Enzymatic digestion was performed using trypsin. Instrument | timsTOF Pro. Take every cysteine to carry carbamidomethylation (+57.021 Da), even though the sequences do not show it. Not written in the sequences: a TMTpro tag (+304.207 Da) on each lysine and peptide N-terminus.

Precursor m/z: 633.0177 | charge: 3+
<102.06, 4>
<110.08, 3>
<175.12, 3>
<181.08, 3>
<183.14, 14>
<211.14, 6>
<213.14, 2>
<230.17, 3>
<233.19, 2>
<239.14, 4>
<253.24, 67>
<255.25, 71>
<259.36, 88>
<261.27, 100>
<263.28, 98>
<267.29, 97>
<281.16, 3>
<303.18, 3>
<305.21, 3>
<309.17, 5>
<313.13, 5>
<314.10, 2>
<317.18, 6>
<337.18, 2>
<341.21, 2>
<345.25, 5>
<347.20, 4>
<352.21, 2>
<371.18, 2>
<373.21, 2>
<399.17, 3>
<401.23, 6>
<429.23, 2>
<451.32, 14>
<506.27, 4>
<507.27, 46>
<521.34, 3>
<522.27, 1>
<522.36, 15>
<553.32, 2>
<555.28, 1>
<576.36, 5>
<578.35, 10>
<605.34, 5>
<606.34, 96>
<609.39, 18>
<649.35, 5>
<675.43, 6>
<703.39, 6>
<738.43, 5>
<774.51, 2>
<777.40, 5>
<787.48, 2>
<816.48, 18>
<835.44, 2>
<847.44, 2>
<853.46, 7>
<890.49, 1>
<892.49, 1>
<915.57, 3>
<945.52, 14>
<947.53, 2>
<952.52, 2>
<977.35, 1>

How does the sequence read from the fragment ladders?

Neutral precursor mass: 1896.031 Da, from m/z 633.0177 at charge 3+.

Stepping through the y ions from the C-terminus, beginning from water plus a proton (19.018):
y1 451.32: +432.30 = K(+304.21)
y2 522.36: +71.04 = A
y3 609.39: +87.03 = S
y4 738.43: +129.04 = E
y5 853.46: +115.03 = D
y6 952.52: +99.06 = V
Remainder from the last y ion to MH+: 944.52 = unidentified residues

Reading the b ions from the N-terminus, with a proton (1.007) as the start:
b2 507.27: +506.26 = tentatively D + S, after taking off the terminal +304.21, order unknown
b3 606.34: +99.07 = V
b4 703.39: +97.05 = P
b5 816.48: +113.09 = L/I
b6 945.52: +129.04 = E

Reading, N- to C-terminus: {506.26}VPLEVDESAK (unresolved stretches are given as masses). L = Leu or Ile.

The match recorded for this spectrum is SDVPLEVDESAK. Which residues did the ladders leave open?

506.26 Da is (tmtpro)-SD, whose residues add up to 506.266.
Peptide mass: 1896.034 Da (calculated).

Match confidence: 0.99
Fragment assignments:
305.21  cleaved tag
451.32  y1
507.27  b2
522.36  y2
578.35  a3
606.34  b3
609.39  y3
703.39  b4
738.43  y4
816.48  b5
835.44  y5-H2O
853.46  y5
945.52  b6
952.52  y6